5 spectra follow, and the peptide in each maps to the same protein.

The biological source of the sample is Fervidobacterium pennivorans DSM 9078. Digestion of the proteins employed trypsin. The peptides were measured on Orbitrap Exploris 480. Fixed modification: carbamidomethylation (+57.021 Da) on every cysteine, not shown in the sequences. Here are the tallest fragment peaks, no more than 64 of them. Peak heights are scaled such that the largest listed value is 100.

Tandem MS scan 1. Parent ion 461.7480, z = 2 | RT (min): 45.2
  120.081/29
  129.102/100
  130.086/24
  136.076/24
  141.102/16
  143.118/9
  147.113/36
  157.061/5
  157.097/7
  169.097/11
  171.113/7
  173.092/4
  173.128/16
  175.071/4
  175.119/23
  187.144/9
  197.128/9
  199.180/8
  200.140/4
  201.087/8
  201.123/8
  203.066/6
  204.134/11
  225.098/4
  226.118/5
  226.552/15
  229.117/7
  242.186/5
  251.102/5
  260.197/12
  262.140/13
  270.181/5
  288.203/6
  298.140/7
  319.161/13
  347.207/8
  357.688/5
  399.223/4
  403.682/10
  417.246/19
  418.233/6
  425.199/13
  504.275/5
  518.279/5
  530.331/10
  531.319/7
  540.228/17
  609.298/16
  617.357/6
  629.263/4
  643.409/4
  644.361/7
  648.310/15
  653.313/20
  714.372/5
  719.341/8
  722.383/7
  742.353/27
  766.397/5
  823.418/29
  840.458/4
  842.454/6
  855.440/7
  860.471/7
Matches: {"VGIIDYDK": "99%"}
Fragment ions:
  120.081/29 <?>
  129.102/100 <a2>
  130.086/24 <y1-NH3>
  136.076/24 <immonium Y>
  141.102/16 <?>
  143.118/9 <?>
  147.113/36 <y1>
  157.061/5 <?>
  157.097/7 <b2>
  169.097/11 <?>
  171.113/7 <?>
  173.092/4 <?>
  173.128/16 <?>
  175.071/4 <?>
  175.119/23 <?>
  187.144/9 <?>
  197.128/9 <?>
  199.180/8 <?>
  200.140/4 <?>
  201.087/8 <?>
  201.123/8 <?>
  203.066/6 <?>
  204.134/11 <?>
  225.098/4 <?>
  226.118/5 <?>
  226.552/15 <?>
  229.117/7 <?>
  242.186/5 <a3>
  251.102/5 <?>
  260.197/12 <?>
  262.140/13 <y2>
  270.181/5 <b3>
  288.203/6 <?>
  298.140/7 <?>
  319.161/13 <?>
  347.207/8 <?>
  357.688/5 <?>
  399.223/4 <int GIID>
  403.682/10 <?>
  417.246/19 <?>
  418.233/6 <?>
  425.199/13 <y3>
  504.275/5 <?>
  518.279/5 <?>
  530.331/10 <?>
  531.319/7 <?>
  540.228/17 <y4>
  609.298/16 <?>
  617.357/6 <?>
  629.263/4 <?>
  643.409/4 <?>
  644.361/7 <?>
  648.310/15 <?>
  653.313/20 <y5>
  714.372/5 <?>
  719.341/8 <?>
  722.383/7 <?>
  742.353/27 <?>
  766.397/5 <y6>
  823.418/29 <y7>
  840.458/4 <?>
  842.454/6 <?>
  855.440/7 <?>
  860.471/7 <?>

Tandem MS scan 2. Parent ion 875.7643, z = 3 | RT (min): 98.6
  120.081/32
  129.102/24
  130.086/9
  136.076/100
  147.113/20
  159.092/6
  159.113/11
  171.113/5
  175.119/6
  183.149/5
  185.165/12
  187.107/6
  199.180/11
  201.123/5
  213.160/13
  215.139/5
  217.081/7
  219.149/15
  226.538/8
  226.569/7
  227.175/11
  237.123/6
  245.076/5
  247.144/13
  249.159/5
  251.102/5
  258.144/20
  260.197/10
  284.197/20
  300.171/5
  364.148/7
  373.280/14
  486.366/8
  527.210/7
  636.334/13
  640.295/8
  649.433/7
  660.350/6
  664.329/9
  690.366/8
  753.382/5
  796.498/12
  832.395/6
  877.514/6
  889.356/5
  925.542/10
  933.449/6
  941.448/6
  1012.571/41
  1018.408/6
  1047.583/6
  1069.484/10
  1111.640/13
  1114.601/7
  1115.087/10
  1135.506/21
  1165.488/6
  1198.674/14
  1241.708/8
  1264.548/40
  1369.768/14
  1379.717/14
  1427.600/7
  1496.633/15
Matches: {"VFLYHGDTSDEYSVSEFYILLK": "99%"}
Fragment ions:
  120.081/32 <immonium F>
  129.102/24 <y1-H2O>
  130.086/9 <y1-NH3>
  136.076/100 <immonium Y>
  147.113/20 <y1>
  159.092/6 <?>
  159.113/11 <int SV-CO>
  171.113/5 <?>
  175.119/6 <?>
  183.149/5 <?>
  185.165/12 <?>
  187.107/6 <int SV>
  199.180/11 <int IL-CO>
  201.123/5 <?>
  213.160/13 <?>
  215.139/5 <?>
  217.081/7 <int DT>
  219.149/15 <a2>
  226.538/8 <?>
  226.569/7 <?>
  227.175/11 <int IL>
  237.123/6 <?>
  245.076/5 <int DE>
  247.144/13 <b2>
  249.159/5 <?>
  251.102/5 <int YS>
  258.144/20 <?>
  260.197/10 <y2>
  284.197/20 <?>
  300.171/5 <?>
  364.148/7 <int SEF>
  373.280/14 <y3>
  486.366/8 <y4>
  527.210/7 <int SEFY>
  636.334/13 <?>
  640.295/8 <?>
  649.433/7 <y5>
  660.350/6 <b5>
  664.329/9 <?>
  690.366/8 <?>
  753.382/5 <?>
  796.498/12 <y6>
  832.395/6 <b7>
  877.514/6 <?>
  889.356/5 <?>
  925.542/10 <y7>
  933.449/6 <b8>
  941.448/6 <?>
  1012.571/41 <y8>
  1018.408/6 <?>
  1047.583/6 <?>
  1069.484/10 <?>
  1111.640/13 <y9>
  1114.601/7 <?>
  1115.087/10 <?>
  1135.506/21 <b10>
  1165.488/6 <?>
  1198.674/14 <y10>
  1241.708/8 <?>
  1264.548/40 <b11>
  1369.768/14 <?>
  1379.717/14 <?>
  1427.600/7 <b12>
  1496.633/15 <b13-H2O>

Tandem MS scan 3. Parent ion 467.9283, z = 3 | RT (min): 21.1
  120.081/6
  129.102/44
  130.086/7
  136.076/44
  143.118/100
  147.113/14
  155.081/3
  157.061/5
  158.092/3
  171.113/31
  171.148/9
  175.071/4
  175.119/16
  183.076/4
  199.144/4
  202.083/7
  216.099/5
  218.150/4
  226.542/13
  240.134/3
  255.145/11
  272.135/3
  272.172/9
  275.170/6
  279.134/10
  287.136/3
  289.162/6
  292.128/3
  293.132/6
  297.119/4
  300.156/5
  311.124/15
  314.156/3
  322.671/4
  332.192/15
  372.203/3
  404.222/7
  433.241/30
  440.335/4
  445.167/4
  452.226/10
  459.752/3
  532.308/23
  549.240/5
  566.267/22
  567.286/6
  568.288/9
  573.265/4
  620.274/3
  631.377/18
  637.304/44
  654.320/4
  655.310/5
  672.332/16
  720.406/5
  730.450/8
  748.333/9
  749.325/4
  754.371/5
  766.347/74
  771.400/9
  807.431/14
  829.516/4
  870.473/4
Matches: {"SNDQKVVVVTGGAK": "99%"}
Fragment ions:
  120.081/6 <?>
  129.102/44 <y1-H2O>
  130.086/7 <y1-NH3>
  136.076/44 <?>
  143.118/100 <?>
  147.113/14 <y1>
  155.081/3 <?>
  157.061/5 <?>
  158.092/3 <?>
  171.113/31 <?>
  171.148/9 <?>
  175.071/4 <?>
  175.119/16 <?>
  183.076/4 <?>
  199.144/4 <?>
  202.083/7 <b2>
  216.099/5 <int TGG>
  218.150/4 <y2>
  226.542/13 <?>
  240.134/3 <?>
  255.145/11 <?>
  272.135/3 <?>
  272.172/9 <?>
  275.170/6 <y3>
  279.134/10 <?>
  287.136/3 <b5++>
  289.162/6 <?>
  292.128/3 <?>
  293.132/6 <?>
  297.119/4 <?>
  300.156/5 <?>
  311.124/15 <?>
  314.156/3 <?>
  322.671/4 <?>
  332.192/15 <y4>
  372.203/3 <?>
  404.222/7 <?>
  433.241/30 <y5>
  440.335/4 <?>
  445.167/4 <b4>
  452.226/10 <?>
  459.752/3 <?>
  532.308/23 <y6>
  549.240/5 <?>
  566.267/22 <?>
  567.286/6 <?>
  568.288/9 <?>
  573.265/4 <b5>
  620.274/3 <?>
  631.377/18 <y7>
  637.304/44 <?>
  654.320/4 <b6-H2O>
  655.310/5 <b6-NH3>
  672.332/16 <b6>
  720.406/5 <?>
  730.450/8 <y8>
  748.333/9 <?>
  749.325/4 <?>
  754.371/5 <b7-NH3>
  766.347/74 <?>
  771.400/9 <b7>
  807.431/14 <?>
  829.516/4 <y9>
  870.473/4 <b8>

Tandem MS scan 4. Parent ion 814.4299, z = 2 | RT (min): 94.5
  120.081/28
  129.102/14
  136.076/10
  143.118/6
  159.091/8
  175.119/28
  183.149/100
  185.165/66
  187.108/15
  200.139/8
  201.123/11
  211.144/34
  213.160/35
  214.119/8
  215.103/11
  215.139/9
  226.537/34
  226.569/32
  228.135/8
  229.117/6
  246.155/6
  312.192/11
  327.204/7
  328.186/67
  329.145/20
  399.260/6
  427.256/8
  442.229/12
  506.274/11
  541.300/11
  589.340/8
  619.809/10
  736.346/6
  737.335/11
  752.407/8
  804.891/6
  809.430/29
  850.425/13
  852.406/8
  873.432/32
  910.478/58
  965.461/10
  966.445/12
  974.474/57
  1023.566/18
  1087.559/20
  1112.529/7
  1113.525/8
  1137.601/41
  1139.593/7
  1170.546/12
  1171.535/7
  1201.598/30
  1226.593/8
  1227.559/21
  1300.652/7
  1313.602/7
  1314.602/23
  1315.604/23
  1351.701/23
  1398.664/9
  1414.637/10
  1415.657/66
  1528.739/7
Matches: {"VIDVNLTGYFLM[+15.9949]AR": "99%"}
Fragment ions:
  120.081/28 <immonium F>
  129.102/14 <?>
  136.076/10 <immonium Y>
  143.118/6 <?>
  159.091/8 <?>
  175.119/28 <y1>
  183.149/100 <?>
  185.165/66 <a2>
  187.108/15 <?>
  200.139/8 <?>
  201.123/11 <?>
  211.144/34 <?>
  213.160/35 <b2>
  214.119/8 <?>
  215.103/11 <?>
  215.139/9 <?>
  226.537/34 <?>
  226.569/32 <?>
  228.135/8 <?>
  229.117/6 <?>
  246.155/6 <y2>
  312.192/11 <?>
  327.204/7 <int VNL>
  328.186/67 <b3>
  329.145/20 <int DVN>
  399.260/6 <a4>
  427.256/8 <b4>
  442.229/12 <int IDVN>
  506.274/11 <y4>
  541.300/11 <b5>
  589.340/8 <?>
  619.809/10 <?>
  736.346/6 <?>
  737.335/11 <?>
  752.407/8 <y6-CH4SO>
  804.891/6 <?>
  809.430/29 <y7-CH4SO>
  850.425/13 <?>
  852.406/8 <?>
  873.432/32 <y7>
  910.478/58 <y8-CH4SO>
  965.461/10 <?>
  966.445/12 <?>
  974.474/57 <y8>
  1023.566/18 <y9-CH4SO>
  1087.559/20 <y9>
  1112.529/7 <?>
  1113.525/8 <?>
  1137.601/41 <y10-CH4SO>
  1139.593/7 <?>
  1170.546/12 <?>
  1171.535/7 <?>
  1201.598/30 <y10>
  1226.593/8 <?>
  1227.559/21 <?>
  1300.652/7 <?>
  1313.602/7 <?>
  1314.602/23 <?>
  1315.604/23 <?>
  1351.701/23 <y12-CH4SO>
  1398.664/9 <y12-NH3>
  1414.637/10 <?>
  1415.657/66 <?>
  1528.739/7 <?>

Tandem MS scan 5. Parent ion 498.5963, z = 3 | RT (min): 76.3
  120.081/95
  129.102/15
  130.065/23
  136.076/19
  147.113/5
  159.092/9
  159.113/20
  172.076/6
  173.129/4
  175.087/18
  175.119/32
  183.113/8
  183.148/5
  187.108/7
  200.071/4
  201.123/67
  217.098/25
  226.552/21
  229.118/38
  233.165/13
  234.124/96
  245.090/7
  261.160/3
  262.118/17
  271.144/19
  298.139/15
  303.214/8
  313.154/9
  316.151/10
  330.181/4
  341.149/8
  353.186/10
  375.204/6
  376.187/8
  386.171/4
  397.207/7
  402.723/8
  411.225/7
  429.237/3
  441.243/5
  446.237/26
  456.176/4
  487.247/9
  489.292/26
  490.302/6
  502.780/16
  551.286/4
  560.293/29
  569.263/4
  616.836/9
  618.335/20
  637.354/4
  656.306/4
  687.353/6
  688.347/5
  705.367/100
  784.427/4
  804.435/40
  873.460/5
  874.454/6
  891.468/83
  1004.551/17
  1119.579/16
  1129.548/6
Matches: {"NFLDLSVSEWKR": "99%"}
Fragment ions:
  120.081/95 <immonium F>
  129.102/15 <?>
  130.065/23 <?>
  136.076/19 <?>
  147.113/5 <?>
  159.092/9 <immonium W>
  159.113/20 <int SV-CO>
  172.076/6 <?>
  173.129/4 <int LS-CO>
  175.087/18 <?>
  175.119/32 <y1>
  183.113/8 <int LS-H2O>
  183.148/5 <?>
  187.108/7 <int SV>
  200.071/4 <?>
  201.123/67 <int LS>
  217.098/25 <?>
  226.552/21 <?>
  229.118/38 <int LD>
  233.165/13 <int FL-CO>
  234.124/96 <a2>
  245.090/7 <b2-NH3>
  261.160/3 <int FL>
  262.118/17 <b2>
  271.144/19 <?>
  298.139/15 <int DLS-H2O>
  303.214/8 <y2>
  313.154/9 <?>
  316.151/10 <int DLS>
  330.181/4 <?>
  341.149/8 <?>
  353.186/10 <y5++>
  375.204/6 <b3>
  376.187/8 <int FLD>
  386.171/4 <?>
  397.207/7 <?>
  402.723/8 <y6++>
  411.225/7 <?>
  429.237/3 <int LDLS>
  441.243/5 <?>
  446.237/26 <y7++>
  456.176/4 <?>
  487.247/9 <?>
  489.292/26 <y3>
  490.302/6 <?>
  502.780/16 <y8++>
  551.286/4 <y9-H2O++>
  560.293/29 <y9++>
  569.263/4 <?>
  616.836/9 <y10++>
  618.335/20 <y4>
  637.354/4 <?>
  656.306/4 <?>
  687.353/6 <y5-H2O>
  688.347/5 <y5-NH3>
  705.367/100 <y5>
  784.427/4 <?>
  804.435/40 <y6>
  873.460/5 <y7-H2O>
  874.454/6 <?>
  891.468/83 <y7>
  1004.551/17 <y8>
  1119.579/16 <y9>
  1129.548/6 <?>

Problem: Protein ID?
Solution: Short-chain dehydrogenase (Ferpe_0485, H9UAT0).

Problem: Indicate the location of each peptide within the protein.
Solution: SNDQKVVVVTGGAK (3-16), VGIIDYDK (33-40), VFLYHGDTSDEYSVSEFYILLK (54-75), NFLDLSVSEWKR (95-106), VIDVNLTGYFLMAR (107-120).

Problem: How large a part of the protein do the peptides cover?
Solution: Coverage 29% (70/245 residues).